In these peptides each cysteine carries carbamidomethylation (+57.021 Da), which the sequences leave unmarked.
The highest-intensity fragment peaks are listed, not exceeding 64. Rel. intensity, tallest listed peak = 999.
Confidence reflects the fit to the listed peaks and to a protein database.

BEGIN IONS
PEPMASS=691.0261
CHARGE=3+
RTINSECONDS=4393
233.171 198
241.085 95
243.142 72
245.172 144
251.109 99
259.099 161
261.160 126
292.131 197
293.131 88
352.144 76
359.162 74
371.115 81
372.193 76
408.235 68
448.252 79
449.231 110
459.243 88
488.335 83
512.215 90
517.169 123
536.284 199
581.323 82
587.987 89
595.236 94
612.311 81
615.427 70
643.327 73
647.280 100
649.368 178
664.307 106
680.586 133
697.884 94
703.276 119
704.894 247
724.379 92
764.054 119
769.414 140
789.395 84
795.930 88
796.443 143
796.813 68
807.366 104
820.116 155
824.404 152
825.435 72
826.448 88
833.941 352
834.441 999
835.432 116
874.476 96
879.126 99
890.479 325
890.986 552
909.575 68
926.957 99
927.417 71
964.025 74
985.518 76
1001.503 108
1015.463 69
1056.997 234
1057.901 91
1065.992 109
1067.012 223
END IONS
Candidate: SGFIEEEELKLFLQNFK
Posterior probability: 99%
Could also be: none
Modified residues: none | Chemical formula: C97H147N21O29 | Theoretical neutral mass: 2070.0674 Da | Mass error: -5.3 ppm | Share of listed intensity explained: 28% | Bonds covered: 8 of 16 | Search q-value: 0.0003 | Precursor neutral mass: 2070.056 Da | Order taken from the database: S1-G2, E7-L11, Q14-K17
Peak annotations:
292.131 → b3
536.284 → y4
649.368 → y5
704.894 → y11^2
769.414 → y12^2
796.443 → y6
825.435 → y13-17^2
833.941 → y13^2
890.479 → y14^2
890.986 → y14^2+i
964.025 → y15^2

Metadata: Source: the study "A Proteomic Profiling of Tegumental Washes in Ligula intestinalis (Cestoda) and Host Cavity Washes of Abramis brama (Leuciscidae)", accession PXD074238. Recorded for this sample: extract: PBS wash with protease inhibitors. Digestion: trypsin. MS used: timsTOF Pro.